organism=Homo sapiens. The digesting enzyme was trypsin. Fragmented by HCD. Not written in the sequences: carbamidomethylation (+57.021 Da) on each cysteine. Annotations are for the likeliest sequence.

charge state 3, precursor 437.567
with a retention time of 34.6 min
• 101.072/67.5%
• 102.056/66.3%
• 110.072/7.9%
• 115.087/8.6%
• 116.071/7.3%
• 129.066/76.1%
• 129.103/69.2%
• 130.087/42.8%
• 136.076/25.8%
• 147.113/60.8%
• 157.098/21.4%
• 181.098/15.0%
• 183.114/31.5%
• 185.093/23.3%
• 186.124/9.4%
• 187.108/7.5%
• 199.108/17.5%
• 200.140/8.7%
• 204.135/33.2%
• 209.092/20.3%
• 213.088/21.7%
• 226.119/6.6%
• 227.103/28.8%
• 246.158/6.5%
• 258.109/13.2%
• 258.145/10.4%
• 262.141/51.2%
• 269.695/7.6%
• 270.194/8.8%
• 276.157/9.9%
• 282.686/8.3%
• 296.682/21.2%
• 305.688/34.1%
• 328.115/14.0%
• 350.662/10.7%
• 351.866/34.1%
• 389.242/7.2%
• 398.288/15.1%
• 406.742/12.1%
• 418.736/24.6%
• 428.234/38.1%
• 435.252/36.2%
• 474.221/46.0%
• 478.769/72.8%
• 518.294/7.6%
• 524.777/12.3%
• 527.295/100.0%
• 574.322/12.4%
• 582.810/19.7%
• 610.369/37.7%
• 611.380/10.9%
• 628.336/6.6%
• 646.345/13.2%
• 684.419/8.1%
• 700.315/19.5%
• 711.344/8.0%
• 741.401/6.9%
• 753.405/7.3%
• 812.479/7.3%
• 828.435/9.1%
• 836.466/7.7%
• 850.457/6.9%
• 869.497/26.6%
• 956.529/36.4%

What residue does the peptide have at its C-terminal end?
K (lysine).

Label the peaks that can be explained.
101.072 is a2; 102.056 is imm(E); 129.066 is b2; 129.103 is y1-H2O; 130.087 is y1-NH3; 147.113 is y1; 157.098 is internal-VG; 185.093 is internal-PS; 186.124 is y2-H2O; 187.108 is y2-NH3; 199.108 is internal-EP-CO; 204.135 is y2; 209.092 is internal-EP-H2O; 227.103 is internal-EP; 258.109 is b3; 351.866 is y12 3+; 406.742 is y9 2+; 435.252 is y10 2+; 478.769 is y11 2+; 518.294 is y12-H2O 2+; 527.295 is y12 2+; 582.810 is y13-H2O 2+; 684.419 is y7; 812.479 is y9; 869.497 is y10; 956.529 is y11

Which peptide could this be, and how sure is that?
GAEPSGGAARGPVGK (prob. 99%)